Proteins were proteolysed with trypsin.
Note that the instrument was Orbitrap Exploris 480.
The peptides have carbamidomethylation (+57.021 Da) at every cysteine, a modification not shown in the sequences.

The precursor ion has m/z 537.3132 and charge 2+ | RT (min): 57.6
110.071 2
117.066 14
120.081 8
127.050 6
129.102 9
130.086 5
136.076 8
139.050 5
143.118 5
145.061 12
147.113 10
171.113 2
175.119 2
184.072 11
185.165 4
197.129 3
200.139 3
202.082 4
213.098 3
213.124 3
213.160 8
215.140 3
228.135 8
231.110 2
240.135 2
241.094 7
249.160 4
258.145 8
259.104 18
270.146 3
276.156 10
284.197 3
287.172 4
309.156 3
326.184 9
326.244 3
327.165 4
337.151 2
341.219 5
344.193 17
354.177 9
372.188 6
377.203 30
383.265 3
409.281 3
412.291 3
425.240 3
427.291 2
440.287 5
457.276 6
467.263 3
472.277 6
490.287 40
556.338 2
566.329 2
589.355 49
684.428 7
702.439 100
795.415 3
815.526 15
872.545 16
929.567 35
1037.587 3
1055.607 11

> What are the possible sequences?
GSGGILVLTEK
Certainty: 99%
Close rivals: none close

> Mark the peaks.
117.066 a2
127.050 b2-H2O
129.102 y1-H2O
130.086 y1-NH3
143.118 int(GI-CO)
145.061 b2
147.113 y1
171.113 int(GI)
184.072 b3-H2O
185.165 int(LV-CO)
197.129 int(LT-H2O)
202.082 b3
213.160 int(LV)
215.140 int(LT)
228.135 int(GGI)
231.110 a4
241.094 b4-H2O
258.145 y2-H2O
259.104 b4
276.156 y2
284.197 int(GIL)
326.244 int(ILV)
341.219 int(GGIL)
344.193 a5
354.177 b5-H2O
372.188 b5
377.203 y3
383.265 int(GILV)
427.291 int(LVLT)
467.263 b6-H2O
472.277 y4-H2O
490.287 y4
566.329 b7-H2O
589.355 y5
684.428 y6-H2O
702.439 y6
815.526 y7
872.545 y8
929.567 y9

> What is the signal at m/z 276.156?
It is y2 at m/z 276.156: the last 2 residues (EK), charge 1+.

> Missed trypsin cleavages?
No site was missed.

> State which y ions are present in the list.
y1, y2, y3, y4, y5, y6, y7, y8 and y9.

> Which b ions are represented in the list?
b2, b3, b4 and b5.